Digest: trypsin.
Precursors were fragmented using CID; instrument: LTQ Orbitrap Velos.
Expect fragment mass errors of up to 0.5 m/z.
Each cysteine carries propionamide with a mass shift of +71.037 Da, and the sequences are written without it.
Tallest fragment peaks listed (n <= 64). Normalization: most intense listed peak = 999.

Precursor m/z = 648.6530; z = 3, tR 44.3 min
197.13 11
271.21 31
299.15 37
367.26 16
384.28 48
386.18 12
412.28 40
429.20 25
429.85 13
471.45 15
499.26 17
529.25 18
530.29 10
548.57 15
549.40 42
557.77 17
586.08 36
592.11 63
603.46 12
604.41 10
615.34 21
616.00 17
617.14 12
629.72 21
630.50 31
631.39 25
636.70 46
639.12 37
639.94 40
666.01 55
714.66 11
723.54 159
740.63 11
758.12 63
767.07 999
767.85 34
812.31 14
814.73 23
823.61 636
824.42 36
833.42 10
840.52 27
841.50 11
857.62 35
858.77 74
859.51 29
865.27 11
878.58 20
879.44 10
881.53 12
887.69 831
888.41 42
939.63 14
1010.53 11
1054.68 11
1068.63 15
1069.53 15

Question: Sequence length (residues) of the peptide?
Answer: It has 18 residues.

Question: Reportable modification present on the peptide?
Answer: Nope.

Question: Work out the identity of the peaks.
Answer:
857.62 → y7
429.20 → y7^2
615.34 → y10^2
666.01 → y11^2
723.54 → y12^2
767.07 → y13^2
823.61 → y14^2
887.69 → y16^2
592.11 → y16^3
299.15 → b4
412.28 → b5
840.52 → y7-NH3
271.21 → a4
384.28 → a5
841.50 → y7-NH3 isotope

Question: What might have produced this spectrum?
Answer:
1. GIGAISDTDEQPIFTHSR [very high]

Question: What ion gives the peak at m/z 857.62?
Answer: m/z 857.62 is assigned as y7, that is, the last 7 residues (PIFTHSR), charge 1+.